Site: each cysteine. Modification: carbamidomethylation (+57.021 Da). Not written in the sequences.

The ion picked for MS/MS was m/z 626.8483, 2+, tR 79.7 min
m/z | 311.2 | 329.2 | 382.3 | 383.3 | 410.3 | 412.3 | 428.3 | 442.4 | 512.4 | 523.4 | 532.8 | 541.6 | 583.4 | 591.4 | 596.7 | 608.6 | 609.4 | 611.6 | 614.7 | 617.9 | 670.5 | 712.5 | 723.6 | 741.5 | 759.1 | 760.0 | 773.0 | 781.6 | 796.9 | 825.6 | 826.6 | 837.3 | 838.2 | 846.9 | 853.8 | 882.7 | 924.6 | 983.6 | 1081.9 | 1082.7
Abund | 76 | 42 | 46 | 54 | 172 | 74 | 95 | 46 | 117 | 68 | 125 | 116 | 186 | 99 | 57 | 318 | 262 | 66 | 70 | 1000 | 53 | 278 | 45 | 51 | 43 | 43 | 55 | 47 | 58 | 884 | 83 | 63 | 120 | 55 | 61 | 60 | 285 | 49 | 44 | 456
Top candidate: AVGTVIEAELDK[+8.0142] [99%]
Modified residues: a heavy SILAC label on K12; Theoretical neutral mass: 1251.6802 Da; Mass error: +1.5 ppm; Species: Staphylococcus aureus; Observed mass: 1251.682 Da
Fragment assignments: 311.2 [b4-H2O] | 329.2 [b4] | 383.3 [y3] | 410.3 [b5-H2O] | 428.3 [b5] | 512.4 [y4] | 523.4 [b6-H2O] | 541.6 [b6] | 583.4 [y5] | 591.4 [y11++] | 617.9 [precursor-H2O++] | 670.5 [b7] | 712.5 [y6] | 723.6 [b8-H2O] | 741.5 [b8] | 825.6 [y7] | 826.6 [y7 M+1] | 924.6 [y8] | 983.6 [b10] | 1082.7 [y10]

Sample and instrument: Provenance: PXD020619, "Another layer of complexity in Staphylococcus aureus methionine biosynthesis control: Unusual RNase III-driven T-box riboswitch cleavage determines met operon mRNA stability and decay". Source organism: Staphylococcus aureus subsp. aureus str. Newman. Digestion: trypsin. The experiment used CID for fragmentation. Fragment masses are of low resolution, good to about 0.5 m/z.